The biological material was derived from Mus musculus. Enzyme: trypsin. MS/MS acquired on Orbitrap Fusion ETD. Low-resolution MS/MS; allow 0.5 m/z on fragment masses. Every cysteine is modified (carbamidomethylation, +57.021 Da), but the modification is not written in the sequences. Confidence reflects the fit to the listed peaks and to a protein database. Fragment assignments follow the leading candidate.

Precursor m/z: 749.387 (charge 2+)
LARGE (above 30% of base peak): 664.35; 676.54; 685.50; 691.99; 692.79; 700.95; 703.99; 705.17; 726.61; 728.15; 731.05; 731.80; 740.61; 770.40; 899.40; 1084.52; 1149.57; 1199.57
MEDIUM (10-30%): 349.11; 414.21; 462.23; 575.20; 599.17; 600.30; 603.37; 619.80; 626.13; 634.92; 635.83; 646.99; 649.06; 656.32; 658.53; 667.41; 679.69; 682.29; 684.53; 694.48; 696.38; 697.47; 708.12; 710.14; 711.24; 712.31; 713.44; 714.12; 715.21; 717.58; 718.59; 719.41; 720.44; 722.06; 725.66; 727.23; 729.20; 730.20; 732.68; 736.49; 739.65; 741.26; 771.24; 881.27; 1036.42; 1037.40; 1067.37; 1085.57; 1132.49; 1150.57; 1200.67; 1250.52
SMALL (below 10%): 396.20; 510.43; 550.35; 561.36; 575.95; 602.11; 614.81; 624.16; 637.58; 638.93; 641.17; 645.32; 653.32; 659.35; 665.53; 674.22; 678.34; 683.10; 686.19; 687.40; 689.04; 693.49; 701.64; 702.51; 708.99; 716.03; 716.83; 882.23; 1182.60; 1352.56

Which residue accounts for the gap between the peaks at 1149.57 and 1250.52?
The distance between the peaks is 100.95, which fits the residue mass of threonine (T), 101.05.

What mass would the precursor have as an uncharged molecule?
Computed: 1496.759 Da. Method: (m/z − 1.00728) × 2.

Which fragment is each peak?
y3 at 349.11 | b4-18 at 396.20 | b4 at 414.21 | y4 at 462.23 | b6 or y5 at 599.17 | y6 at 656.32 | y12(2+) at 664.35 | b13(2+) at 676.54 | y13(2+) at 692.79 | precursor-18(2+) at 740.61 | y7 at 770.40 | y7 M+1 at 771.24 | y8 at 899.40 | b10 at 1036.42 | b10 M+1 at 1037.40 | y10 at 1084.52 | y10 M+1 at 1085.57 | b11-17 at 1132.49 | b11 at 1149.57 | b11 M+1 at 1150.57 | y11 at 1199.57 | y11 M+1 at 1200.67 | b12 at 1250.52

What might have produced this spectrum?
LGKDGQENGHITTK
Probability correct: 0.99

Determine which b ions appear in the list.
b4, b10, b11, b12 and b13.